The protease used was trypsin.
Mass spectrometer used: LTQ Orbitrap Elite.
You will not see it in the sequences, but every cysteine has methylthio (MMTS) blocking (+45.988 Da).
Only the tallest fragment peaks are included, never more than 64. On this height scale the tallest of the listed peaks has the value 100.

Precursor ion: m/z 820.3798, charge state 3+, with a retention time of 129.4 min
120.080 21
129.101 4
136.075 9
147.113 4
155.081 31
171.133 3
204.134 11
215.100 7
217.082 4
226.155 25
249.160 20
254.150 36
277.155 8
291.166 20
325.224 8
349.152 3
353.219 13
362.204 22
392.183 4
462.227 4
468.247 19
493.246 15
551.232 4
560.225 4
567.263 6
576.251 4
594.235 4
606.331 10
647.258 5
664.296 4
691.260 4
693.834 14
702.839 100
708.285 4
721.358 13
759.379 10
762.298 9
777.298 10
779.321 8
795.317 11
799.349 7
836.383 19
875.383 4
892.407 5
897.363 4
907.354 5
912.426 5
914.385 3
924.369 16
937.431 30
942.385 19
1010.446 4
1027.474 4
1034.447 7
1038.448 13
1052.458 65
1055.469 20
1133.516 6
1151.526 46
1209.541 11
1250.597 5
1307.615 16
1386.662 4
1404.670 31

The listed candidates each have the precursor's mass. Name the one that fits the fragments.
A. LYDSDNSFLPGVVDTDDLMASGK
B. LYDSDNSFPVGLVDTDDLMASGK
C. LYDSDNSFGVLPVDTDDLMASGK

Answer: A (LYDSDNSFLPGVVDTDDLMASGK).

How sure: secure, 99%
Peak annotations:
120.080  imm(F)
129.101  y1-H2O
136.075  imm(Y)
147.113  y1
155.081  PG internal
204.134  y2
217.082  DT internal
249.160  a2
254.150  PGV internal
277.155  b2
291.166  y3
349.152  NSF internal
353.219  PGVV internal
362.204  y4
392.183  b3
468.247  PGVVD internal
493.246  y5
567.263  y11-H2O^2+
606.331  y6
691.260  b6-NH3
693.834  y14-H2O^2+
702.839  y14^2+
708.285  b6
721.358  y7
759.379  y15^2+
795.317  b7
836.383  y8
914.385  a8
924.369  b8-H2O
937.431  y9
942.385  b8
1027.474  a9
1034.447  y10-H2O
1038.448  b9-NH3
1052.458  y10
1055.469  b9
1133.516  y11-H2O
1151.526  y11
1209.541  b11
1250.597  y12
1307.615  y13
1386.662  y14-H2O
1404.670  y14